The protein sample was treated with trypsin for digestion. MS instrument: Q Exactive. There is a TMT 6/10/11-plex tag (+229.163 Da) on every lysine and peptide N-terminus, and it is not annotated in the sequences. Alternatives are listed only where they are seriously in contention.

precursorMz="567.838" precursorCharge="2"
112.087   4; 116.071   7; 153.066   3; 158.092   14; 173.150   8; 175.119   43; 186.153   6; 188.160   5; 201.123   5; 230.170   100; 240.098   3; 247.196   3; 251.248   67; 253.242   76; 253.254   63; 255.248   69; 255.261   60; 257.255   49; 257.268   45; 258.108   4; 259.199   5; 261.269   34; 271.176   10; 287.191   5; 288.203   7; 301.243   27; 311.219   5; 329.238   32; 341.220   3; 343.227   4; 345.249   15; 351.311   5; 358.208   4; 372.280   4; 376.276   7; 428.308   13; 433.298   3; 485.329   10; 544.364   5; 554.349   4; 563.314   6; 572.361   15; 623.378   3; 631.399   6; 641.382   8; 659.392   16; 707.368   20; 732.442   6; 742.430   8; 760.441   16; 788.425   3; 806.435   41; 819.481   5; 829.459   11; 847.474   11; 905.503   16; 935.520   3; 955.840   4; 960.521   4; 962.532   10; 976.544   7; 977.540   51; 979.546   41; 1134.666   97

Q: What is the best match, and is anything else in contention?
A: VVGSSTSIR (0.99)

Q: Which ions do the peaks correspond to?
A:
- immonium R-NH3, 112.087
- y1-NH3, 158.092
- y1, 175.119
- whole tag, 230.170
- y2-NH3, 271.176
- y2, 288.203
- a1, 301.243
- b1, 329.238
- y3-NH3, 358.208
- b2, 428.308
- b3, 485.329
- a4, 544.364
- b4-H2O, 554.349
- y5, 563.314
- b4, 572.361
- a5, 631.399
- b5-H2O, 641.382
- b5, 659.392
- y7, 707.368
- a6, 732.442
- b6-H2O, 742.430
- b6, 760.441
- y8-H2O, 788.425
- y8, 806.435
- a7, 819.481
- b7-H2O, 829.459
- b7, 847.474
- parent, 1134.666

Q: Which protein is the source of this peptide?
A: UDP-arabinopyranose mutase (KIW84_033450, A0A9D5B3S8, Pisum sativum), residues 69 to 77.

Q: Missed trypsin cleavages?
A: Zero missed sites.